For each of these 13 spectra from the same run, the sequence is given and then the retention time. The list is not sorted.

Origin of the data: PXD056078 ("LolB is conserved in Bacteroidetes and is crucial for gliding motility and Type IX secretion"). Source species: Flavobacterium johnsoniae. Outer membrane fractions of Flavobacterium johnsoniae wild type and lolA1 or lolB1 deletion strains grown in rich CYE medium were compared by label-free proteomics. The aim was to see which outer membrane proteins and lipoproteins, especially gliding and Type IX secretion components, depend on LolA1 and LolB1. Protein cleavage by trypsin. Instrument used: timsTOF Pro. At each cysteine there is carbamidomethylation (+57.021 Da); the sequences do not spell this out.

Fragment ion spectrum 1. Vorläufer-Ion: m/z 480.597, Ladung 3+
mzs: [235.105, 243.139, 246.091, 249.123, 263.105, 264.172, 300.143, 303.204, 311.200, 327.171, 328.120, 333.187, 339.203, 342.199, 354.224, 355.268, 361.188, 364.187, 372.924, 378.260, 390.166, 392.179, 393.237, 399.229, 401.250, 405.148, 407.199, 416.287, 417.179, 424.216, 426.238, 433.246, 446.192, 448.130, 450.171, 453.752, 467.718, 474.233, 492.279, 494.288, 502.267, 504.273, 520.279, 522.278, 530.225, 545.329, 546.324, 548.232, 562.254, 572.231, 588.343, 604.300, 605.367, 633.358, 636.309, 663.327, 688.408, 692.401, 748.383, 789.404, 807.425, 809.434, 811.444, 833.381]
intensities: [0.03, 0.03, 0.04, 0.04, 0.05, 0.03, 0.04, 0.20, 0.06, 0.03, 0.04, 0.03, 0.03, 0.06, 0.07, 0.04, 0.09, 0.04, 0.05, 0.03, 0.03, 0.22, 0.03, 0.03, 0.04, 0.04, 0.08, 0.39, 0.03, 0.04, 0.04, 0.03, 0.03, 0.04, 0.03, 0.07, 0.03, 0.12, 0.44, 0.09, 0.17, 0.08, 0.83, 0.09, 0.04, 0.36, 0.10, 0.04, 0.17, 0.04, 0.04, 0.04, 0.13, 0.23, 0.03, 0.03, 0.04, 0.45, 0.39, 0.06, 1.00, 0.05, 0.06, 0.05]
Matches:
  KYDIIDFELGVK - 99%
Explained peaks:
mz,ion
303.20,y3+
416.29,y4+
545.33,y5+
692.40,y6+
807.43,y7+
407.20,b3+
520.28,b4+
633.36,b5+
748.38,b6+
789.40,y7-H2O+
390.17,b3-NH3+
502.27,b4-H2O+
264.17,a2+
492.28,a4+
605.37,a5+
263.11,internal DF
392.18,internal YDI
Retention time: 43.5 min

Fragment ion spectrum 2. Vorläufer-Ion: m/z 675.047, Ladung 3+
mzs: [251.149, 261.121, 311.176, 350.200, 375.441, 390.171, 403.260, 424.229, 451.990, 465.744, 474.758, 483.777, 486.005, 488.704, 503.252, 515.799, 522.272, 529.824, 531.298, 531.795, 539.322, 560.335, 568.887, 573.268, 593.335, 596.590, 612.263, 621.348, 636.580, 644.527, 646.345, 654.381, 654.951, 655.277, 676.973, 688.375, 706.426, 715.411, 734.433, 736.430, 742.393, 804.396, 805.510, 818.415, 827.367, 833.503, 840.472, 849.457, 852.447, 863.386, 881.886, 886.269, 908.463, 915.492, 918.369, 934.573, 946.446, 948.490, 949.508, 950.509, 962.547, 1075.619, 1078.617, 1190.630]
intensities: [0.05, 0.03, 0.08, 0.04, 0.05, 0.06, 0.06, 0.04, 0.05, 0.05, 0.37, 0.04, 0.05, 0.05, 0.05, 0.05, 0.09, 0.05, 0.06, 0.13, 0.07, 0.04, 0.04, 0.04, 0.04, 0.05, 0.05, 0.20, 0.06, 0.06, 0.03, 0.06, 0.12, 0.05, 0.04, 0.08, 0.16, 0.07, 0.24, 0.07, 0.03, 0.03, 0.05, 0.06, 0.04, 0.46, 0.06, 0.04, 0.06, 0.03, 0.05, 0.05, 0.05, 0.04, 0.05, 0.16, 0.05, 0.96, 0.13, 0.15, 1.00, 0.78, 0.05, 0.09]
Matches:
  LHRDVIVELPYEIVAEK - 99%
Explained peaks:
mz,ion
688.38,y6+
948.49,y8+
474.76,y8++
531.30,y9++
1190.63,y10+
251.15,b2+
522.27,b4+
621.35,b5+
311.18,b5++
734.43,b6+
833.50,b7+
962.55,b8+
1075.62,b9+
465.74,y8-H2O++
261.12,internal PY
503.25,internal ELPY
Retention time: 43.0 min

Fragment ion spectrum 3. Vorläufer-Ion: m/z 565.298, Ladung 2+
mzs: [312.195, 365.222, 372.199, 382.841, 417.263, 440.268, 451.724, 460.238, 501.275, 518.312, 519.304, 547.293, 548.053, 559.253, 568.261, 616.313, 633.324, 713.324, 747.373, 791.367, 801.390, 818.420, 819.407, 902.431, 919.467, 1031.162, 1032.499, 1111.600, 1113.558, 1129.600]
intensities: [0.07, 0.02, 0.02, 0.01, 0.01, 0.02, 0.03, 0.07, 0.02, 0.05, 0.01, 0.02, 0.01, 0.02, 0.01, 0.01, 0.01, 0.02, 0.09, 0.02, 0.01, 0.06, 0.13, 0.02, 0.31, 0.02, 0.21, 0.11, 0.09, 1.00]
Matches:
  PITANDTNRK - 99%
Explained peaks:
mz,ion
417.26,y3+
518.31,y4+
747.37,y6+
818.42,y7+
919.47,y8+
460.24,y8++
312.20,b3+
501.28,y4-NH3+
616.31,y5-NH3+
801.39,y7-NH3+
902.43,y8-NH3+
451.72,y8-NH3++
365.22,b4-H2O+
1129.60,p+
Retention time: 3.1 min

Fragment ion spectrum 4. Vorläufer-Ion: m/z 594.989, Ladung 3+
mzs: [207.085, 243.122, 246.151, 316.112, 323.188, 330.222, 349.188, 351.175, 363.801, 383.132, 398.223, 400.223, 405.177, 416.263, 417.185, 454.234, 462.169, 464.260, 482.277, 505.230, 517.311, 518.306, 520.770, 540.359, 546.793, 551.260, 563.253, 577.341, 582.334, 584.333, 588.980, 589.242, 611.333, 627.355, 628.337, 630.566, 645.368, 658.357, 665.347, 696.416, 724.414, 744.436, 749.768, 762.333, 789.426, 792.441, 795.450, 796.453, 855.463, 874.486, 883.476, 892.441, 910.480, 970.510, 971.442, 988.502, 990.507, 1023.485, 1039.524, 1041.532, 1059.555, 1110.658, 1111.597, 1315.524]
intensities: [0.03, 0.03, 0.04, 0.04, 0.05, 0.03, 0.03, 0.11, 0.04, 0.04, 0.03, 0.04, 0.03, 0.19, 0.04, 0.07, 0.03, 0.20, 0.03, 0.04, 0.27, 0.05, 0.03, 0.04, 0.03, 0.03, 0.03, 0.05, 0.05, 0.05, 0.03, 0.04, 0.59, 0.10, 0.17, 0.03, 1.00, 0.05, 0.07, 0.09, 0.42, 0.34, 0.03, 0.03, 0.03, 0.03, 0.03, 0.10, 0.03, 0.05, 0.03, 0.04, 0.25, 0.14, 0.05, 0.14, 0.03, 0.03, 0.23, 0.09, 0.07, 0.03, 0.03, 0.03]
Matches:
  HNVLFIADEVQTGIAR - 99%
Explained peaks:
mz,ion
416.26,y4+
517.31,y5+
645.37,y6+
323.19,y6++
744.44,y7+
988.50,y9+
1059.56,y10+
351.18,b3+
464.26,b4+
611.33,b5+
724.41,b6+
795.45,b7+
398.22,b7++
910.48,b8+
1039.52,b9+
627.36,y6-H2O+
628.34,y6-NH3+
855.46,y8-H2O+
970.51,y9-H2O+
1041.53,y10-H2O+
696.42,a6+
588.98,p-H2O+++
316.11,internal ADE
Retention time: 41.7 min

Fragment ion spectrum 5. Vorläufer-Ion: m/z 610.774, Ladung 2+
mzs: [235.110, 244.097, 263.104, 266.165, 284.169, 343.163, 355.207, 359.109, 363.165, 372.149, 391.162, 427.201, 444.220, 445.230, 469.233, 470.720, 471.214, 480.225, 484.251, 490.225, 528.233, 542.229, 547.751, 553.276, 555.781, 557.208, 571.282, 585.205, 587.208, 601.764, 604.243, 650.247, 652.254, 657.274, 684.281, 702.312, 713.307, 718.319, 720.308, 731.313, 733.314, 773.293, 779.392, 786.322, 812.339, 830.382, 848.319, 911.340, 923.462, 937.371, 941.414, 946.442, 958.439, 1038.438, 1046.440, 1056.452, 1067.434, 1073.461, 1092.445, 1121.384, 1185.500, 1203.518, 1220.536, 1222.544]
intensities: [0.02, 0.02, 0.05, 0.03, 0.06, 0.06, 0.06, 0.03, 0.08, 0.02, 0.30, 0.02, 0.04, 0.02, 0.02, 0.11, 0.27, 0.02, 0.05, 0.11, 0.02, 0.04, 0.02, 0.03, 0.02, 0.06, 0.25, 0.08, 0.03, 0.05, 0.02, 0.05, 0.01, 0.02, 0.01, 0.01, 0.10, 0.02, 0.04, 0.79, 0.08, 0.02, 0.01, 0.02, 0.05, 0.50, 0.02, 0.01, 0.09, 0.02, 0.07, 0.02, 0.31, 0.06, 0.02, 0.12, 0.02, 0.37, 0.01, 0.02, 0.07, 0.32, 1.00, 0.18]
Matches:
  FDQVCSEAHK - 99%
Explained peaks:
mz,ion
284.17,y2+
355.21,y3+
484.25,y4+
571.28,y5+
731.31,y6+
830.38,y7+
958.44,y8+
1073.46,y9+
263.10,b2+
391.16,b3+
490.23,b4+
937.37,b8+
553.28,y5-H2O+
713.31,y6-H2O+
941.41,y8-NH3+
470.72,y8-H2O++
471.21,y8-NH3++
1056.45,y9-NH3+
528.23,y9-H2O++
848.32,b7-H2O+
235.11,a2+
363.17,a3+
601.76,p-H2O++
1220.54,p+
343.16,internal DQV
Retention time: 11.7 min

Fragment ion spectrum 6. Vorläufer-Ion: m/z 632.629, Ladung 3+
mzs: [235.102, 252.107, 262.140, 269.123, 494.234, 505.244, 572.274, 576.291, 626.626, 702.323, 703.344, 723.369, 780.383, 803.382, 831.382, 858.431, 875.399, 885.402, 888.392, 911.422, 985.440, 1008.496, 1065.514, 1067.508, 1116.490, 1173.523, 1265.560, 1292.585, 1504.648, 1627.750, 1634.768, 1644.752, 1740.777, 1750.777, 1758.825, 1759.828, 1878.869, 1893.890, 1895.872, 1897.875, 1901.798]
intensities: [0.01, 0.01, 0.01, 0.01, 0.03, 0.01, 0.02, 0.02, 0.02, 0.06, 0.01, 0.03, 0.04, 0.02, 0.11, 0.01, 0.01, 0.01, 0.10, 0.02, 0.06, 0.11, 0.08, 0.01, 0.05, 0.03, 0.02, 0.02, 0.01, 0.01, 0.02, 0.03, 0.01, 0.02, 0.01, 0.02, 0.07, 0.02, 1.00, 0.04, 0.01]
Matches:
  HNLEHAEGPMGFSNLDK - 99%
Explained peaks:
mz,ion
262.14,y2+
576.29,y5+
723.37,y6+
780.38,y7+
911.42,y8+
1008.50,y9+
1065.51,y10+
1265.56,y12+
1644.75,y15+
1758.83,y16+
252.11,b2+
494.23,b4+
702.32,b6+
831.38,b7+
888.39,b8+
985.44,b9+
1116.49,b10+
1173.52,b11+
1634.77,b15+
875.40,b16++
1627.75,y15-NH3+
1740.78,y16-H2O+
1504.65,b14-NH3+
803.38,a7+
626.63,p-H2O+++
1895.87,p+
1759.83,y16+ iso1
Retention time: 26.7 min

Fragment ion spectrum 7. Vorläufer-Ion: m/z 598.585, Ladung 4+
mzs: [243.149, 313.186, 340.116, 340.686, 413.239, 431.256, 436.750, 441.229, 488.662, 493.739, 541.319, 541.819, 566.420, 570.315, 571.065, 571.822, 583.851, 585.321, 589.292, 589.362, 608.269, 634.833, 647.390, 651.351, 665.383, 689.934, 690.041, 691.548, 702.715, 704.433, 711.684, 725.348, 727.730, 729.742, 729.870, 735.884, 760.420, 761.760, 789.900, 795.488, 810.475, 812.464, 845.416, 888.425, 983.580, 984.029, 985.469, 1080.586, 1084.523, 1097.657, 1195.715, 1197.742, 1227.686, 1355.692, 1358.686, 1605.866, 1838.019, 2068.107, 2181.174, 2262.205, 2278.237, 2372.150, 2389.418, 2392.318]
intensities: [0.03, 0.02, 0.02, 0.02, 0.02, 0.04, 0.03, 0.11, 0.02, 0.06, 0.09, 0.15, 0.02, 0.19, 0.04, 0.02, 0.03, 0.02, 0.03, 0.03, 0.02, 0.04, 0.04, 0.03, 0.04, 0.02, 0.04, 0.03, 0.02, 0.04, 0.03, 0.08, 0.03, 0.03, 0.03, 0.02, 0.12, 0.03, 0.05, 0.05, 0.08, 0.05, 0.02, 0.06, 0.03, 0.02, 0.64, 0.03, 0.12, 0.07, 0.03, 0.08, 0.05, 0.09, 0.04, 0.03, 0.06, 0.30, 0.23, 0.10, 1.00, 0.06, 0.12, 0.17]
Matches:
  IPITEKIQISALVPYHFHER - 99%
Explained peaks:
mz,ion
441.23,y3+
725.35,y5+
888.43,y6+
985.47,y7+
1084.52,y8+
634.83,y10++
1355.69,y11+
1838.02,y15+
984.03,y16++
2068.11,y17+
690.04,y17+++
2181.17,y18+
727.73,y18+++
2278.24,y19+
570.32,y19++++
795.49,b7+
789.90,y13-H2O++
665.38,b6-NH3+
Retention time: 42.4 min

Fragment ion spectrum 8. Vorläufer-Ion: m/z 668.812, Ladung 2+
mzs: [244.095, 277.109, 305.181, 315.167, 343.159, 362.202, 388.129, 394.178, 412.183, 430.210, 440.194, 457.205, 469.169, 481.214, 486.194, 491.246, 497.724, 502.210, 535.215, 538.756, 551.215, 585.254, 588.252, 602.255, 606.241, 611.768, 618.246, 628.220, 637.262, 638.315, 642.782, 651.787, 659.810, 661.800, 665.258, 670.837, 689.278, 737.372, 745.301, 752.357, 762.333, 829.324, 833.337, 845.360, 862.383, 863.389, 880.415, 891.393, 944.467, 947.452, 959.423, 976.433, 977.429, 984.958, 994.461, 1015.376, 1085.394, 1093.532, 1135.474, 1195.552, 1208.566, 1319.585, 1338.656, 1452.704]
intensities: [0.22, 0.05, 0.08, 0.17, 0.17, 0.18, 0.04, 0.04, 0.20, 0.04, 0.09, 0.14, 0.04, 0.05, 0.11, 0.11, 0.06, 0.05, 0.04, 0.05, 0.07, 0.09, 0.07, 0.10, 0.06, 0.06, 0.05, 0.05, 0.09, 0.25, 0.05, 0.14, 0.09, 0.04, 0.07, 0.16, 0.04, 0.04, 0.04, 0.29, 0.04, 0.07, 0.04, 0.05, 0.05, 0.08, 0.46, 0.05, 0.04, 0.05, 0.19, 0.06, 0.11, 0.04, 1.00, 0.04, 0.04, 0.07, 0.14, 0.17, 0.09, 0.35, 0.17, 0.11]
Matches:
  GADVNQNFEGSAK - 99%
Explained peaks:
mz,ion
305.18,y3+
362.20,y4+
491.25,y5+
638.32,y6+
752.36,y7+
880.42,y8+
994.46,y9+
497.72,y9++
1093.53,y10+
1208.57,y11+
244.10,b3+
343.16,b4+
457.21,b5+
585.25,b6+
863.39,y8-NH3+
976.43,y9-H2O+
977.43,y9-NH3+
538.76,y10-NH3++
315.17,a4+
659.81,p-H2O++
Retention time: 16.4 min

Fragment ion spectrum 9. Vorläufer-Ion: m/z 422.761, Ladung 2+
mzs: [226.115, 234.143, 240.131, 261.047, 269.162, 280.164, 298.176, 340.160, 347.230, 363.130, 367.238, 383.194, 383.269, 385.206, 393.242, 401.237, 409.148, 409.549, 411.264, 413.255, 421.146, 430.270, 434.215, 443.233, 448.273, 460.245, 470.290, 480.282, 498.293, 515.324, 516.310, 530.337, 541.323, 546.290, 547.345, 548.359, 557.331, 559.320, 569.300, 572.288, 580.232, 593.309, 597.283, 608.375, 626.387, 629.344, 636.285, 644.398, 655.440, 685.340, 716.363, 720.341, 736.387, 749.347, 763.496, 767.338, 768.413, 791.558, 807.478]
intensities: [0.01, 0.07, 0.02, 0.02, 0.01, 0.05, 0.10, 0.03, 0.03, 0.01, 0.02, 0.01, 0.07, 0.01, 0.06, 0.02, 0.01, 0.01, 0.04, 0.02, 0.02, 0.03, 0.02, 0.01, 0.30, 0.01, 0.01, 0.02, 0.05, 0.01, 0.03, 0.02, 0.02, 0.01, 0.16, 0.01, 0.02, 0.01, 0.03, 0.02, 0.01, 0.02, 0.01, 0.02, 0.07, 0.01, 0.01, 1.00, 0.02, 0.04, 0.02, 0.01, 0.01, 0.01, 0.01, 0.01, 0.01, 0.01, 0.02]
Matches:
  TVPVTLSK - 99%
Explained peaks:
mz,ion
234.14,y2+
347.23,y3+
448.27,y4+
547.35,y5+
644.40,y6+
298.18,b3+
498.29,b5+
430.27,y4-H2O+
626.39,y6-H2O+
280.16,b3-H2O+
480.28,b5-H2O+
401.24,internal VTLS
Retention time: 22.0 min

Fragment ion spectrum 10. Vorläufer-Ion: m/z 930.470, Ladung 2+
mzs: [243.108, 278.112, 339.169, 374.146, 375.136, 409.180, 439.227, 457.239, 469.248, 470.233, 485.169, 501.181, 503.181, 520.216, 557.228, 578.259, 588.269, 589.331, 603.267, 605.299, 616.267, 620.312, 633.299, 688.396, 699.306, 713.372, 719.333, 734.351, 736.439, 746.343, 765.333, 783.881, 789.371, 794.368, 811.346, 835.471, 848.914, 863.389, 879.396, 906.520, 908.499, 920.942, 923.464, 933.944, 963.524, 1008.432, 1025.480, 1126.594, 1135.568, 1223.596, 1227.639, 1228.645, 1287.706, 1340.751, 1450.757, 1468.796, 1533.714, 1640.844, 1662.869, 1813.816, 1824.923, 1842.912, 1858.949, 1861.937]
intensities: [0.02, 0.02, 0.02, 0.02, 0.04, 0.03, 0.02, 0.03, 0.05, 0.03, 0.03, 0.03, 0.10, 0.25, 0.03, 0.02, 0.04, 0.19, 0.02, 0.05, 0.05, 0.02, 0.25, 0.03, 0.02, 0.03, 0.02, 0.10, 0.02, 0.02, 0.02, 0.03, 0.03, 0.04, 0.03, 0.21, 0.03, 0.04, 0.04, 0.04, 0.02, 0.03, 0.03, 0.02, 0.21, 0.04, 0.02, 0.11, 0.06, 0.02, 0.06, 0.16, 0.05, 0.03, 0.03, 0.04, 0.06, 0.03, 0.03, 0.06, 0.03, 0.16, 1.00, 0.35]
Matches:
  NYNQITYGAFVQNTVK - 99%
Explained peaks:
mz,ion
589.33,y5+
688.40,y6+
835.47,y7+
906.52,y8+
963.52,y9+
1126.59,y10+
1227.64,y11+
1468.80,y13+
278.11,b2+
520.22,b4+
633.30,b5+
734.35,b6+
1025.48,b9+
1450.76,y13-H2O+
374.15,b3-H2O+
375.14,b3-NH3+
503.18,b4-NH3+
616.27,b5-NH3+
879.40,b7-H2O+
1008.43,b9-NH3+
457.24,internal NQIT
Retention time: 38.1 min

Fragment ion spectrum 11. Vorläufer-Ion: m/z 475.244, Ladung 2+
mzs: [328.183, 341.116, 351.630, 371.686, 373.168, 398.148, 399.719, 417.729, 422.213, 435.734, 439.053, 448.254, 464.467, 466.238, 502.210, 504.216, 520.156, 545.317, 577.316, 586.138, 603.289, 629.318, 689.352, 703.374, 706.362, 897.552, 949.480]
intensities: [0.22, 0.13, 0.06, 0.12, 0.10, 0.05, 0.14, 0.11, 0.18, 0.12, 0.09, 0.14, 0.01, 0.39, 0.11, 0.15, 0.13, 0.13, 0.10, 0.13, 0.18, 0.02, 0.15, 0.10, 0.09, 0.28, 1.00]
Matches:
  DKEETISK - 98%
Explained peaks:
mz,ion
577.32,y5+
706.36,y6+
417.73,y7++
373.17,b3+
502.21,b4+
466.24,p-H2O++
949.48,p+
Retention time: 0.1 min

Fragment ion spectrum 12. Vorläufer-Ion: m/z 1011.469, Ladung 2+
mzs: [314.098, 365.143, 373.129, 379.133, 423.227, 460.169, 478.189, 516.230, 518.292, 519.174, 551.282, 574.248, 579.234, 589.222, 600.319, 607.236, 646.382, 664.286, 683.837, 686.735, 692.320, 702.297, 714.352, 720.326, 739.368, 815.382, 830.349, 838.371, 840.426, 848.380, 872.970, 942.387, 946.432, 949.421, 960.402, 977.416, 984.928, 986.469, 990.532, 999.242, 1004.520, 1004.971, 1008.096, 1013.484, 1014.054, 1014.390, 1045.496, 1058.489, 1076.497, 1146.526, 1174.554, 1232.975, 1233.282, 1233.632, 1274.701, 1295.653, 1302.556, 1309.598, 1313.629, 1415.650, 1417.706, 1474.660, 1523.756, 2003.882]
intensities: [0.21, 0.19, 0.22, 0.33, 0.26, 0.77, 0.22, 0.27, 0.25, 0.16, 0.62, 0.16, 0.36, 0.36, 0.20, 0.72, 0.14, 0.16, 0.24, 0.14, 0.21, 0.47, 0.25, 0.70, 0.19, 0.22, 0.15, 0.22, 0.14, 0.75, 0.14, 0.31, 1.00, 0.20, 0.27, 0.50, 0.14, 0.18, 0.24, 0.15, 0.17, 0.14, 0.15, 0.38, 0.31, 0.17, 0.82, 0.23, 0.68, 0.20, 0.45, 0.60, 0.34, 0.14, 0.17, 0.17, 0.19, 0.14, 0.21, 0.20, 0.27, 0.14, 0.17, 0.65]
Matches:
  SNEEFLQEVMTYQEFK - 99%
Explained peaks:
mz,ion
423.23,y3+
551.28,y4+
714.35,y5+
815.38,y6+
946.43,y7+
1045.50,y8+
1174.55,y9+
460.17,b4+
607.24,b5+
720.33,b6+
848.38,b7+
977.42,b8+
1076.50,b9+
314.10,b3-NH3+
589.22,b5-H2O+
702.30,b6-H2O+
960.40,b8-NH3+
1058.49,b9-H2O+
Retention time: 49.4 min

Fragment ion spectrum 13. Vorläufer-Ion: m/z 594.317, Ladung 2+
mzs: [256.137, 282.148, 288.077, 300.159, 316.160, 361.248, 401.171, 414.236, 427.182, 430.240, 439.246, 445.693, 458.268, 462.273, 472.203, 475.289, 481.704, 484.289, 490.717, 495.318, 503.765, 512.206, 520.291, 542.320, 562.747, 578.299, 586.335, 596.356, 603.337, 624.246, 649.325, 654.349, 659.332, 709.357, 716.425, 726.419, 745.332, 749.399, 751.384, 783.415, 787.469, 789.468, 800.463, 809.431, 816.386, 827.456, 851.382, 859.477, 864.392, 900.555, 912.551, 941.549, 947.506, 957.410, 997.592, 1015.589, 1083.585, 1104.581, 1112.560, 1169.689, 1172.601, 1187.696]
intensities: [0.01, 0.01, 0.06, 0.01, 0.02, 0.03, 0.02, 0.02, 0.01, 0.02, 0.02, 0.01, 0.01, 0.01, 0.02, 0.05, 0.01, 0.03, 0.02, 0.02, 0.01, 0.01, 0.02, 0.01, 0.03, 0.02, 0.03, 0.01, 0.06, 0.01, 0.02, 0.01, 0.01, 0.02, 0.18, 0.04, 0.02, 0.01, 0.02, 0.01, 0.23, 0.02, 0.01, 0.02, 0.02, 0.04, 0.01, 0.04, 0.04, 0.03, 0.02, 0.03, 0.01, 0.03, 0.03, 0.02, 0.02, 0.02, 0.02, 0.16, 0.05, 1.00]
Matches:
  DGDLALQTNLK - 99%
Explained peaks:
mz,ion
475.29,y4+
603.34,y5+
716.43,y6+
787.47,y7+
900.56,y8+
1015.59,y9+
288.08,b3+
401.17,b4+
472.20,b5+
458.27,y4-NH3+
414.24,internal ALQT
Retention time: 30.4 min